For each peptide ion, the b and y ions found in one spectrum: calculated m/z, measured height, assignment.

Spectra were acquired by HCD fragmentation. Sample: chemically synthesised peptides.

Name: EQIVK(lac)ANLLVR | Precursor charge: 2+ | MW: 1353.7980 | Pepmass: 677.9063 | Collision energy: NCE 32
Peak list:
    175.119; 27 y1
    258.108; 60 b2
    274.187; 11 y2
    371.193; 23 b3
    387.271; 15 y3
    443.279; 5 y7++
    470.261; 1 b4
    492.814; 11 y8++
    500.355; 6 y4
    614.398; 29 y5
    670.377; 1 b5
    685.436; 78 y6
    855.457; 6 b7
    885.552; 100 y7
    984.620; 84 y8
    1097.704; 43 y9
$$$$

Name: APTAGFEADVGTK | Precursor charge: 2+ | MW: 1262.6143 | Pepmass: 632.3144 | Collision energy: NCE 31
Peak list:
    147.113; 43 y1
    169.097; 84 b2
    248.160; 15 y2
    270.145; 72 b3
    305.182; 33 y3
    341.182; 17 b4
    398.203; 5 b5
    404.250; 67 y4
    433.716; 1 y8++
    462.227; 3 y9++
    497.746; 1 y10++
    519.277; 18 y5
    548.269; 3 y11++
    590.314; 42 y6
    596.796; 86 y12++
    674.314; 9 b7
    719.357; 37 y7
    745.352; 3 b8
    860.378; 8 b9
    866.425; 36 y8
    923.447; 100 y9
    994.484; 76 y10
    1095.532; 78 y11
    1192.584; 6 y12
$$$$

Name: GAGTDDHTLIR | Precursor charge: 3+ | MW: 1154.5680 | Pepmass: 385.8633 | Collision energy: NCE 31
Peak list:
    129.066; 34 b2
    175.119; 100 y1
    186.087; 14 b3
    287.135; 5 b4
    288.203; 10 y2
    320.200; 10 y5++
    377.714; 21 y6++
    401.287; 10 y3
    434.693; 1 b9++
    435.227; 1 y7++
    485.751; 12 y8++
    502.335; 31 y4
    514.262; 53 y9++
    639.394; 9 y5
    754.421; 1 y6
    869.448; 5 y7
$$$$

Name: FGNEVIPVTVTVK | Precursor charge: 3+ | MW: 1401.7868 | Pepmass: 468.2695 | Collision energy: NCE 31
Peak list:
    147.113; 33 y1
    205.097; 3 b2
    246.181; 8 y2
    274.176; 3 y5++
    319.140; 14 b3
    347.229; 18 y3
    372.237; 64 y7++
    446.297; 5 y4
    448.183; 40 b4
    547.345; 73 y5
    646.413; 13 y6
    660.335; 13 b6
    743.466; 100 y7
    856.456; 2 b8
    856.550; 3 y8
    955.619; 1 y9
$$$$

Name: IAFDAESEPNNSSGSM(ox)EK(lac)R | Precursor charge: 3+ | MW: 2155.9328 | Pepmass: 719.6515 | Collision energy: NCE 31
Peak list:
    175.119; 100 y1
    185.128; 79 b2
    332.197; 8 b3
    369.676; 7 y5++
    375.235; 22 y2
    398.187; 3 y6++
    441.703; 15 y7++
    447.224; 34 b4
    504.278; 27 y3
    518.261; 11 b5
    599.262; 7 y10++
    647.788; 44 y11++
    651.313; 28 y4
    734.336; 13 b7
    738.345; 26 y5
    755.826; 1 y13++
    795.367; 87 y6
    863.378; 29 b8
    882.399; 71 y7
    969.431; 18 y8
    1083.474; 32 y9
    1188.517; 2 b11
    1197.516; 8 y10
    1294.569; 31 y11
    1510.644; 3 y13
$$$$

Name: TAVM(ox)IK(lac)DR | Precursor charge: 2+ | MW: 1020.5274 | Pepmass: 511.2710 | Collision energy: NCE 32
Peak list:
    173.092; 100 b2
    175.119; 57 y1
    272.160; 28 b3
    290.146; 14 y2
    375.694; 9 y5++
    419.196; 10 b4
    424.215; 1 b7++
    425.229; 25 y6++
    460.747; 2 y7++
    490.262; 34 y3
    603.346; 54 y4
    732.396; 1 b6
    750.381; 71 y5
    849.450; 28 y6
    920.487; 2 y7
$$$$